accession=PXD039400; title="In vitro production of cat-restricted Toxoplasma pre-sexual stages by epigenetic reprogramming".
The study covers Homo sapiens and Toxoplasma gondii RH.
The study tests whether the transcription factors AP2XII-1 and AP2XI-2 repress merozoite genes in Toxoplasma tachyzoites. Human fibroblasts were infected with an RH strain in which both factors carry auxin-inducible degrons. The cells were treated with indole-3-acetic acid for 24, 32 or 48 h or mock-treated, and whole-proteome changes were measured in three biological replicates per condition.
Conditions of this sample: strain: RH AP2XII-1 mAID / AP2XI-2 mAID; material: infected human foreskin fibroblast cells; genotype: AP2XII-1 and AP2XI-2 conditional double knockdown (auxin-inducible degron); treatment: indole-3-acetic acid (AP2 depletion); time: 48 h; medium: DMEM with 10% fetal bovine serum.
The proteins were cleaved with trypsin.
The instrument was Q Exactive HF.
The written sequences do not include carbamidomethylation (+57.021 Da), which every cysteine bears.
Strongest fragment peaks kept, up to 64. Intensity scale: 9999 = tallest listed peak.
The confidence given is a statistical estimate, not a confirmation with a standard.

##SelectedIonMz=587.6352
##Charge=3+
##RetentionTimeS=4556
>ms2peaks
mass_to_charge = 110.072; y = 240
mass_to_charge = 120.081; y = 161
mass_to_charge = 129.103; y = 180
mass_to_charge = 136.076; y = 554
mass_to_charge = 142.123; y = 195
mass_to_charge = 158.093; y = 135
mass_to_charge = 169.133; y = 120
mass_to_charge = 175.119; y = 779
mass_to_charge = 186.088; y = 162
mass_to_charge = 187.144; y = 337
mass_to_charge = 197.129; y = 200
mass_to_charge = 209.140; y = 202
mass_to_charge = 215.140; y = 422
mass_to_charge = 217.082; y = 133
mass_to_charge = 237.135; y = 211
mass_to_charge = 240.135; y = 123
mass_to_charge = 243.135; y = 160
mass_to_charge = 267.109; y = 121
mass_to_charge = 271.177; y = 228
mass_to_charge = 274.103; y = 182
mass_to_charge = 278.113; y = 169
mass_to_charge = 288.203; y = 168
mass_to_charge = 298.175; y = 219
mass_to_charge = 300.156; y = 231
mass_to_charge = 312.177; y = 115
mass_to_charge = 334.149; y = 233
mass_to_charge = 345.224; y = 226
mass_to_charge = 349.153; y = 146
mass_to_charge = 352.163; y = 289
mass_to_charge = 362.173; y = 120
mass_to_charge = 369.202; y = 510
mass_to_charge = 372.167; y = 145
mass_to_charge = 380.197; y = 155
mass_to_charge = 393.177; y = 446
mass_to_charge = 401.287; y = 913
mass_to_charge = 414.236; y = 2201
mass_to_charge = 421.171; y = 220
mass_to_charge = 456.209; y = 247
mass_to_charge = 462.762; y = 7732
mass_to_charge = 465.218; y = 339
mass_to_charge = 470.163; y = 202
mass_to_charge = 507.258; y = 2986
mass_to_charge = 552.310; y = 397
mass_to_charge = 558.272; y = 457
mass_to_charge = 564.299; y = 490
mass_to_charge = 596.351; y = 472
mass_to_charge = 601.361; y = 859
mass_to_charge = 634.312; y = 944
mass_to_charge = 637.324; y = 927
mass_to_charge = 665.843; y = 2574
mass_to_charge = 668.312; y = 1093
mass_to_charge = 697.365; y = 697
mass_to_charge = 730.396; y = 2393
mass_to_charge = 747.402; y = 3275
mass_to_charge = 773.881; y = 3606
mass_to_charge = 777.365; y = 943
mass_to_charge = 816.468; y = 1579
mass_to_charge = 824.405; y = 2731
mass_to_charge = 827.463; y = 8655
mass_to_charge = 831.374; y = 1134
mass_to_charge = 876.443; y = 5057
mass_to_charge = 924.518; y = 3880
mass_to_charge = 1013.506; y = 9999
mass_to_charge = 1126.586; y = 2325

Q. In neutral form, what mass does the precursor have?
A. Result 1759.884 Da; calc: (m/z − 1.00728) × 3.

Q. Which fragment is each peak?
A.
| m/z | ion |
|---|---|
| 1013.51 | y8+ |
| 876.44 | y7+ |
| 773.88 | y13++ |
| 747.40 | y6+ |
| 507.26 | y8++ |
| 824.41 | y14++ |
| 665.84 | y11++ |
| 1126.59 | y9+ |
| 634.31 | y5+ |
| 637.32 | y10++ |
| 175.12 | y1+ |
| 369.20 | y3+ |
| 564.30 | b10++ |
| 215.14 | b2+ |
| 187.14 | a2+ |
| 110.07 | Imm-H |
| 421.17 | int. SEGF |
| 197.13 | b2-H2O+ |
| 274.10 | int. SEG |
| 120.08 | Imm-F |
| 243.14 | int. EL |
| 158.09 | y1-NH3+ |
| 217.08 | int. SE |
| 267.11 | int. HE |
| 312.18 | y2+ |

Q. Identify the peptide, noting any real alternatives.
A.
  LTSEGFIHELQHGHR	high

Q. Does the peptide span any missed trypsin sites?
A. Zero.